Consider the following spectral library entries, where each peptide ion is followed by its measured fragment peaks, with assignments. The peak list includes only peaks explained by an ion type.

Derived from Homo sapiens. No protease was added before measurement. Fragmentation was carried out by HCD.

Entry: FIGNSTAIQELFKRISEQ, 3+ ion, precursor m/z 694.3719
120.08 = 66 "imm F"; 147.08 = 4 "y1+";
201.13 = 4 "internal-IS"; 233.17 = 87 "a2+";
258.11 = 4 "y2-H2O+"; 261.16 = 13 "b2+";
731.40 = 11 "y12++"; 760.43 = 9 "y6+";
781.93 = 12 "y13++"; 825.44 = 8 "y14++";
882.47 = 11 "y15++"; 901.97 = 9 "y16-H2O++";
902.47 = 17 "y16-NH3++"; 907.49 = 7 "y7+";
910.98 = 100 "y16++"; 967.52 = 6 "y17++";
1020.57 = 7 "y8+"; 1149.63 = 11 "y9+";
1277.69 = 15 "y10+"; 1390.77 = 9 "y11+"
Probability correct: 99%